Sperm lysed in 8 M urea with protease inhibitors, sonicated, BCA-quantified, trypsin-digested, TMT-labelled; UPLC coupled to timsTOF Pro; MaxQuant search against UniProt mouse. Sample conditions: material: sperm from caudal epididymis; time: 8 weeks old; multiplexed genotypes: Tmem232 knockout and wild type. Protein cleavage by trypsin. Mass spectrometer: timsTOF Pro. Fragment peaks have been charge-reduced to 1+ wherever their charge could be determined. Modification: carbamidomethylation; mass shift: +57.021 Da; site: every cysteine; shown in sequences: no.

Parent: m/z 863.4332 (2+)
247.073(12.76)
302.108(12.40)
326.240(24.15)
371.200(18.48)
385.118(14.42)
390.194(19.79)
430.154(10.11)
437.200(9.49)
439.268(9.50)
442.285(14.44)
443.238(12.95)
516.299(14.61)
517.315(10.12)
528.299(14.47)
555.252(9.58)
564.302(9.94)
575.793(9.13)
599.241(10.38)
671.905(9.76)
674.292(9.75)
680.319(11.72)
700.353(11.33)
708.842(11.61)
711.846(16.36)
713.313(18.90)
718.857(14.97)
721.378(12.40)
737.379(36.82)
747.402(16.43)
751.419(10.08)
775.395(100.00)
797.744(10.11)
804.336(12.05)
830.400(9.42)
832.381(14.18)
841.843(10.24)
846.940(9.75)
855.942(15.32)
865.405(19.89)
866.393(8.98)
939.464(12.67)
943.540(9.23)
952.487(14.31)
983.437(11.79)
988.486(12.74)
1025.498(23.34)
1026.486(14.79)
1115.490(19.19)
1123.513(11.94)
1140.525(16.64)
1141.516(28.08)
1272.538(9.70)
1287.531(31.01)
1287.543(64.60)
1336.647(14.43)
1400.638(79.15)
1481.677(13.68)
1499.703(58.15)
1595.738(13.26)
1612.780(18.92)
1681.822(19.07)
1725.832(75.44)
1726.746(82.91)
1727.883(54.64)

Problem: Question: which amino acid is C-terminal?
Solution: R, arginine.

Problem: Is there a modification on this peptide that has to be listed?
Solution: Yes, record oxidation on M5.

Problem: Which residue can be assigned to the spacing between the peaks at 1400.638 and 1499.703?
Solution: A gap of 99.065 fits valine (V), residue mass 99.068.

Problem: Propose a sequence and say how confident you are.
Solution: IIVIM(+15.99)DSYGSDLVER
Est. probability: 99%

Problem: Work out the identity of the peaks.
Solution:
m/z 775.395: y_7+
m/z 1025.498: y_9+
m/z 1140.525: y_10+
m/z 1287.543: y_11+
m/z 1400.638: y_12+
m/z 1499.703: y_13+
m/z 1612.780: y_14+
m/z 326.240: b_3+
m/z 700.353: y_6-H2O+
m/z 1481.677: y_13-H2O+
m/z 1595.738: y_14-NH3+

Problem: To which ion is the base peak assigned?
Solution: The identity of the m/z 775.395 peak is y_7+: the last 7 residues (GSDLVER), charge 1+.

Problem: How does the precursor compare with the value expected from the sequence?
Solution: We calculate m/z 863.4400, so the error is -7.9 ppm.